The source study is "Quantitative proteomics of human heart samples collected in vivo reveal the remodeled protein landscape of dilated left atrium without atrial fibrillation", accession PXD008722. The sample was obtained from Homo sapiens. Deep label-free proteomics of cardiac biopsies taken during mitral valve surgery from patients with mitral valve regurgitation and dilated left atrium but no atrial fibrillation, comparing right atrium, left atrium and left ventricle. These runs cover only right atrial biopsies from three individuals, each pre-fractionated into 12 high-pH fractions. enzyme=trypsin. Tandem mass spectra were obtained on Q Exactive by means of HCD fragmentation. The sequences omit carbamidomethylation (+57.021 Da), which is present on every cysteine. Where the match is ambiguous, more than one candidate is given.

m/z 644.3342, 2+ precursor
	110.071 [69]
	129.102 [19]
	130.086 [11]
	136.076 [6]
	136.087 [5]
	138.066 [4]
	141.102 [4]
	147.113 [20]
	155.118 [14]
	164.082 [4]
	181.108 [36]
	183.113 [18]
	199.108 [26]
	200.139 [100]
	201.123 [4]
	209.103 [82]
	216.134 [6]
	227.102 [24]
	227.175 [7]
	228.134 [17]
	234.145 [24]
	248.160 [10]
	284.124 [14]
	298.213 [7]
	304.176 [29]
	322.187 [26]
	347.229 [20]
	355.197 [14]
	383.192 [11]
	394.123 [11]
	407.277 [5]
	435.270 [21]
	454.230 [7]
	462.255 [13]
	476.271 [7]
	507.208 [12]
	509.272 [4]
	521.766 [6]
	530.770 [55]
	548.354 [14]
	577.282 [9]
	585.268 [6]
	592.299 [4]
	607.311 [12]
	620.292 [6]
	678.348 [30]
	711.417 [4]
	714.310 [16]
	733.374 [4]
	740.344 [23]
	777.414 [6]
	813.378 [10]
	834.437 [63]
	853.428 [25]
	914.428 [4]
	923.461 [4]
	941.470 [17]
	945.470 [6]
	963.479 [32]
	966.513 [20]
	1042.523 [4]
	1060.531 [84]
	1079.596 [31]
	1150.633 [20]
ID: NLPEGVAMEVTK [high]
Monoisotopic mass: 1286.6540 Da
Source protein: Small ribosomal subunit protein uS10m (MRPS10, P82664)
Species: Homo sapiens
Measured neutral mass: 1286.654 Da
Annotation:
  129.102 y1-H2O
  130.086 y1-NH3
  147.113 y1
  183.113 VT-H2O internal
  199.108 PE-CO internal
  200.139 a2
  201.123 VT internal
  227.102 PE internal
  228.134 b2
  248.160 y2
  284.124 PEG internal
  347.229 y3
  383.192 PEGV internal
  454.230 b4
  476.271 y4
  521.766 y10-H2O²⁺
  530.770 y10²⁺
  585.268 PEGVAM internal
  607.311 y5
  678.348 y6
  777.414 y7
  834.437 y8
  945.470 y9-H2O
  963.479 y9
  1042.523 y10-H2O
  1060.531 y10
Likely co-fragmented peptide: HALIIYDDLSK [z=2] - b2 209.103, y2 234.145, b3 322.187, b4 435.270, y4 462.255, b5 548.354, y5 577.282, b6 711.417, y6 740.344, y7 853.428, b8 941.470, y8 966.513, y9 1079.596, y10 1150.633